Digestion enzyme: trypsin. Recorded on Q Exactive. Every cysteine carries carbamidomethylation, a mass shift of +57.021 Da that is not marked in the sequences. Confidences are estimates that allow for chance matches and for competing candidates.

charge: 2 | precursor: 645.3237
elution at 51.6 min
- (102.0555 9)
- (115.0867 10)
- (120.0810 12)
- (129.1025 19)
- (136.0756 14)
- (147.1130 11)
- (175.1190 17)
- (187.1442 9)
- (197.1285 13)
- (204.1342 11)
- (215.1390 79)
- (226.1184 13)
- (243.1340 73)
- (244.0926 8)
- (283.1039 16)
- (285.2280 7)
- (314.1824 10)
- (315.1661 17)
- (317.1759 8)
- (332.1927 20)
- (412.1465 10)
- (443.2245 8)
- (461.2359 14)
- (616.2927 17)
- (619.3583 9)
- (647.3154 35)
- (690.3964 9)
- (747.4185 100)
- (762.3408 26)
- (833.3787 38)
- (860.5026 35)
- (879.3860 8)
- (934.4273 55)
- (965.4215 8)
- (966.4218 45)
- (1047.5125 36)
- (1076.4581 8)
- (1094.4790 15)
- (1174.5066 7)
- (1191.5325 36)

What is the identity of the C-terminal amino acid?
That is lysine (K).

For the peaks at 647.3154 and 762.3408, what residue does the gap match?
Gap of 115.0254 observed, consistent with residue mass 115.0269 for aspartate (D).

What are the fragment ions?
147.1130: y1
204.1342: y2
332.1927: y3
461.2359: y4
647.3154: y5
762.3408: y6
833.3787: y7
934.4273: y8
1047.5125: y9
243.1340: b2
129.1025: y1-H2O
314.1824: y3-H2O
315.1661: y3-NH3
443.2245: y4-H2O
215.1390: a2
102.0555: imm E

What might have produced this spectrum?
#1 LELTADWEQGK - very high, 99%

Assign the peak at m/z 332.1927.
The ion observed at m/z 332.1927 is y3. It represents the last 3 residues (QGK), charge 1+.

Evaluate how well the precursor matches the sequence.
Expected m/z 645.3222; deviation +2.3 ppm.